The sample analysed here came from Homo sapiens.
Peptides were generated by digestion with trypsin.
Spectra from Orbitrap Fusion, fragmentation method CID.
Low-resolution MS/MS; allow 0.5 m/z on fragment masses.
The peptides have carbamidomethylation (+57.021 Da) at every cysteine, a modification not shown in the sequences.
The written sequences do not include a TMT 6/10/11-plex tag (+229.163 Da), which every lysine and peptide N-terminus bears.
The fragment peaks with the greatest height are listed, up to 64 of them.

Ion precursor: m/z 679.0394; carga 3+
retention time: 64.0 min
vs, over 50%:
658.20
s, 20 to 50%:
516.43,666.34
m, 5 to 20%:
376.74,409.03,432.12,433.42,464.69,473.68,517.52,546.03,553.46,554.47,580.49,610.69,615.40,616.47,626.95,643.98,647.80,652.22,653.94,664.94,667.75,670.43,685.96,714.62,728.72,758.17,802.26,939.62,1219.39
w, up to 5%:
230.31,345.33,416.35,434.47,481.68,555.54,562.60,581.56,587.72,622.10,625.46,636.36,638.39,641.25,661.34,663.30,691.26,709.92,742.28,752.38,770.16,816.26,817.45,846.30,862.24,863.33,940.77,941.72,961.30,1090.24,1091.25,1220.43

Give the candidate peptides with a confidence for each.
1. DAHIPVVEEHVM[+15.9949]GK - 99%

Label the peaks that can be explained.
ion	m/z
b1	345.33
y2	433.42
y2 13C	434.47
b8²⁺	546.03
b3	553.46
y3	580.49
y3 13C	581.56
b9²⁺	610.69
b4	666.34
b11²⁺	728.72
y11²⁺	742.28
y13²⁺	846.30

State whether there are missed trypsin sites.
Zero.

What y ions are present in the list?
y2, y3, y11 and y13.

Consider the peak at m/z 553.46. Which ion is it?
The ion b3 accounts for m/z 553.46: the first 3 residues (DAH), charge 1+.